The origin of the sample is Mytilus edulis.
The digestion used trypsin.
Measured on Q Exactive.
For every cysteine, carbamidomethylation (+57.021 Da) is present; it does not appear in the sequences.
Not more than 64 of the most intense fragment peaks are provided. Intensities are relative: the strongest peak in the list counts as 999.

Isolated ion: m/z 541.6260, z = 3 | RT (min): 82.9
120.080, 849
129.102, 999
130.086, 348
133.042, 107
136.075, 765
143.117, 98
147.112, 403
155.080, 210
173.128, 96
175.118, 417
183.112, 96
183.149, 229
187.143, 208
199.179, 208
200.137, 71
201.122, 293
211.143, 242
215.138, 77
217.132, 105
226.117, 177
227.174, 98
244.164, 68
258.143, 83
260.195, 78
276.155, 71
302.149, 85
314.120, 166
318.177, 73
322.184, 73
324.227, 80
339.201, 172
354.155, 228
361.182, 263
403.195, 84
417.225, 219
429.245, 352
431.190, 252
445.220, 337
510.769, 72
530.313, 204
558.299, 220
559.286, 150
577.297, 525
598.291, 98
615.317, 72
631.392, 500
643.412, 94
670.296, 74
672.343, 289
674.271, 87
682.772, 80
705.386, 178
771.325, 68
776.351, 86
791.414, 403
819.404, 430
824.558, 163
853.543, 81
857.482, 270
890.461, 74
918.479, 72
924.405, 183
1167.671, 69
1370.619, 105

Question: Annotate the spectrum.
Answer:
129.102 y1-H2O
120.080 imm(F)
577.297 y5
819.404 b8
791.414 a8
147.112 y1
130.086 y1-NH3
445.220 b4
672.343 b7
431.190 int PGFE
558.299 b5
417.225 a4
705.386 y6
559.286 y5-H2O
598.291 b6-NH3
302.149 int PGF
258.143 y2-H2O
615.317 b6
918.479 b9
276.155 y2

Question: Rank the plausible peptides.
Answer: {"(pyro)-QPVHLGGFVKPGFEK": 0.99}

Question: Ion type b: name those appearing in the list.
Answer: b4, b5, b6, b7, b8 and b9.

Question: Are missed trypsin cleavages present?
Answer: It has none.

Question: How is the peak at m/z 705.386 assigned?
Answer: The m/z 705.386 peak is y6, meaning the last 6 residues (KPGFEK), charge 1+.